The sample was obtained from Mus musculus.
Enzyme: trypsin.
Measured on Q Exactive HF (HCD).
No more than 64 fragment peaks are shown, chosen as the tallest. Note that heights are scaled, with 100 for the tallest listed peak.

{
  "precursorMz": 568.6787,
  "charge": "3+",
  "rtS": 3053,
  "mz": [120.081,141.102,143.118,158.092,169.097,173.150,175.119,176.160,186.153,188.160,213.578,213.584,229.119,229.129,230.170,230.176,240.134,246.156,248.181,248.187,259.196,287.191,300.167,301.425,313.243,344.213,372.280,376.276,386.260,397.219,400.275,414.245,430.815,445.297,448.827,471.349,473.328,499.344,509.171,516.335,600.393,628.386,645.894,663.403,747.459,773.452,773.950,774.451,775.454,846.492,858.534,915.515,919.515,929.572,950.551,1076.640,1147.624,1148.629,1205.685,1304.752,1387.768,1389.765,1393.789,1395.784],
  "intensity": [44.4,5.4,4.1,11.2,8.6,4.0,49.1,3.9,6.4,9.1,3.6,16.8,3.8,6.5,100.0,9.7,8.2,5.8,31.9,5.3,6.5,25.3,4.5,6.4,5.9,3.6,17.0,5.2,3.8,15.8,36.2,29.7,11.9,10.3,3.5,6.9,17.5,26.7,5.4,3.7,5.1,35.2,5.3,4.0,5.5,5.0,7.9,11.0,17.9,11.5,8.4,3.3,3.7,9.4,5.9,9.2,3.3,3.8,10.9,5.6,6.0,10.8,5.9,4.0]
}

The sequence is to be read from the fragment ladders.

The neutral mass of the precursor (m/z 568.6787, 3+) is 1703.014 Da.

y ladder, read from the C-terminal end, beginning with water plus a proton (19.018):
y1 175.119: +156.101 = R
y2 246.156: +71.037 = A
y4 414.245: +168.089 = tentatively A + P, order unknown
y6 858.534: +444.289 = tentatively K(+229.16) + S, order unknown
y7 929.572: +71.038 = A
y8 1076.640: +147.068 = F
y9 1205.685: +129.045 = E
y10 1304.752: +99.067 = V
Step from the final y ion to the whole peptide (MH+): 399.27 = tentatively A + V, or G + L/I, after taking off the terminal +229.16, order unknown

b ions, from the N-terminus, starting at a proton (1.007):
b1 287.191: +286.184 = G with the terminal +229.16
b2 400.275: +113.084 = L/I
b3 499.344: +99.069 = V
b4 628.386: +129.042 = E
b5 775.454: +147.068 = F
b6 846.492: +71.038 = A

Reading, N- to C-terminus: [TMT6plex]-GLVEFA<gap 444.289><gap 168.089>AR (unresolved stretches are given as masses). L stands for leucine or isoleucine, which have the same mass.

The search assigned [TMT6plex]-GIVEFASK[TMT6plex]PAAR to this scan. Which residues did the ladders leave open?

The gap of 444.289 is SK[TMT6plex], calculated 444.290.
The gap of 168.089 is PA, calculated 168.090.
Whole peptide: calculated 1703.014 Da, measured 1703.014.

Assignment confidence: firm, 99%
Peak assignments: y1 (175.12), y2 (246.16), y4 (414.25), y6 (858.53), y7 (929.57), y8 (1076.64), y9 (1205.69), y10 (1304.75), b1 (287.19), b2 (400.28), b3 (499.34), b4 (628.39), b5 (775.45), b6 (846.49), b8++ (645.89), y1-NH3 (158.09), y2-NH3 (229.13), y3-NH3 (300.17), y4-NH3 (397.22), b7-H2O (915.52), a1 (259.20), a2 (372.28), a3 (471.35), a4 (600.39), a5 (747.46), internal PA-CO (141.10), internal PA (169.10), internal VE (229.12), internal PAA (240.13), internal SK[TMT6plex] (445.30), internal ASK[TMT6plex] (516.34), internal FASK[TMT6plex] (663.40), immonium F (120.08), whole tag (230.17)